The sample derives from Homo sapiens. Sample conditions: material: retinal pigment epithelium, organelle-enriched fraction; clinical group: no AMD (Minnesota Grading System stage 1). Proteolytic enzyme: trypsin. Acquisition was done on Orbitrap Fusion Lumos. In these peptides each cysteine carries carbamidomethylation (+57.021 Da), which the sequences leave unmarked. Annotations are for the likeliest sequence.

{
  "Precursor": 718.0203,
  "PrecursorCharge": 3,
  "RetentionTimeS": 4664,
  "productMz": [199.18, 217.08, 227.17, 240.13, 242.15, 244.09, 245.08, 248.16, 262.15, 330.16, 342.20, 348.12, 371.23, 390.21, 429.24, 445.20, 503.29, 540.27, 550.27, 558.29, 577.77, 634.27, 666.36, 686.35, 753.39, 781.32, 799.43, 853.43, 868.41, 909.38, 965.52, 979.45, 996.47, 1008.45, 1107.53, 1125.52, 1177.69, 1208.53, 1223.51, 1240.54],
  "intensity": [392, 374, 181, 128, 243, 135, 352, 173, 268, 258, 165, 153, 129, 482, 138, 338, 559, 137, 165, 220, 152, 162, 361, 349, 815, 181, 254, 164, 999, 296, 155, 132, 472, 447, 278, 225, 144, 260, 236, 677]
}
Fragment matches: internal-LI-CO (199.18), internal-DE-CO (217.08), internal-LI (227.17), internal-QL (242.15), internal-QD (244.09), internal-DE (245.08), y2 (262.15), internal-LID (342.20), y3 (390.21), b4 (445.20), y4 (503.29), b5-H2O (540.27), b5 (558.29), y5 (666.36), b6 (686.35), y6 (753.39), b7 (799.43), y7 (868.41), y8-NH3 (979.45), y8 (996.47), y9 (1125.52), y10-NH3 (1223.51), y10 (1240.54)
Call: TSQQLQLIDEQDSYIQSR - high, 99%
Modifications: none
Theoretical neutral mass: 2151.0444 Da